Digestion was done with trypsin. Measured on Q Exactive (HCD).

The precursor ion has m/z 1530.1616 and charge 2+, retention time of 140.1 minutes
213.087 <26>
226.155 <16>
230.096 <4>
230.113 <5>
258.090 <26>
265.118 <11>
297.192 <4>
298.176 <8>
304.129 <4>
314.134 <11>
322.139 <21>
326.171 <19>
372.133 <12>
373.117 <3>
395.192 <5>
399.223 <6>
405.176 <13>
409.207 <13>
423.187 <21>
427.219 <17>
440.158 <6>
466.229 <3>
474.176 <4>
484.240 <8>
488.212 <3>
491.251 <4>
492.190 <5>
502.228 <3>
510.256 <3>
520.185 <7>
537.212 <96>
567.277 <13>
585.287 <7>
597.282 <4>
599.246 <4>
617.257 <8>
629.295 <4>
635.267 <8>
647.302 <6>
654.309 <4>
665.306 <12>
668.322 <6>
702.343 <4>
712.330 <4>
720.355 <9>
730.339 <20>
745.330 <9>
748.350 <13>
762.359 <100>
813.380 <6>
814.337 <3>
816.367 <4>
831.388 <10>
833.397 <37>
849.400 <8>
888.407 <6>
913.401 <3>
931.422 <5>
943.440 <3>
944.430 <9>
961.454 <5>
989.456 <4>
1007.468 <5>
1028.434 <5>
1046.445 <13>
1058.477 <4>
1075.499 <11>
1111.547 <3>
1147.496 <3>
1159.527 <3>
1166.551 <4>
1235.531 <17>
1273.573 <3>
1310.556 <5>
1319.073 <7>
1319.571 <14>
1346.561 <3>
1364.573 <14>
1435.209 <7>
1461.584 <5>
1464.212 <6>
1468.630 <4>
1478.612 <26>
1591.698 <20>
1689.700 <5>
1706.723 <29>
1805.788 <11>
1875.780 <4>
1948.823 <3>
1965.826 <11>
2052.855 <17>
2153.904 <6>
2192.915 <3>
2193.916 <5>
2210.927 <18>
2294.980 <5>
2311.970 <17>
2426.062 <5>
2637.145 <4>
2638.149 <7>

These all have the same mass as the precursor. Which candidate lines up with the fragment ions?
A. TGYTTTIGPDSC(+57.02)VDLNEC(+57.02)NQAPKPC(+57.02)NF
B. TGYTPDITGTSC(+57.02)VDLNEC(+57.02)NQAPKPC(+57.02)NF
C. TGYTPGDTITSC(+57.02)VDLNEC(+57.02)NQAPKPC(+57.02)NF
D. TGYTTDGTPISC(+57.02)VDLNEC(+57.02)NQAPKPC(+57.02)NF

Candidate B: TGYTPDITGTSC(+57.02)VDLNEC(+57.02)NQAPKPC(+57.02)NF.

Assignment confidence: confident, 99%
Fragment ions: 762.359 = y6+ | 537.212 = y4+ | 833.397 = y7+ | 1706.723 = y14+ | 213.087 = PD internal | 1478.612 = y12+ | 258.090 = PC(+57.02) internal | 322.139 = b3+ | 423.187 = b4+ | 730.339 = b7-H2O+ | 1591.698 = y13+ | 326.171 = PDI internal | 2210.927 = y19+ | 2311.970 = y20+ | 427.219 = TPDI internal | 2052.855 = y17+ | 1235.531 = y10+ | 226.155 = PK internal | 1364.573 = y11+ | 1319.571 = y23++ isotope | 405.176 = b4-H2O+ | 748.350 = b7+ | 372.133 = PC(+57.02)N internal | 665.306 = y5+ | 1805.788 = y15+ | 265.118 = YT internal | 1965.826 = y16+ | 1075.499 = y9+ | 314.134 = TPD internal | 831.388 = b8-H2O+ | 720.355 = a7+ | 745.330 = y6-NH3+ | 944.430 = y8-NH3+ | 849.400 = b8+ | 617.257 = b6-H2O+ | 635.267 = b6+ | 484.240 = PDITG internal | 2638.149 = y23+ isotope | 585.287 = PDITGT internal | 1319.073 = y23++ | 520.185 = y4-NH3+ | 440.158 = y3+ | 2153.904 = y18+ | 888.407 = b9-H2O+ | 961.454 = y8+ | 2193.916 = y19-NH3+ | 1310.556 = y23-NH3++ | 1461.584 = y12-NH3+ | 1007.468 = b10+ | 395.192 = a4+ | 1689.700 = y14-NH3+ | 597.282 = PKPC(+57.02)N internal | 816.367 = y7-NH3+ | 304.129 = b3-H2O+ | 1058.477 = y9-NH3+ | 989.456 = b10-H2O+ | 230.096 = PC(+57.02)-CO internal | 2637.145 = y23+ | 1468.630 = b14+ | 297.192 = APK internal | 474.176 = C(+57.02)NQA internal | 502.228 = b5-H2O+ | 2192.915 = y19-H2O+ | 1346.561 = y11-H2O+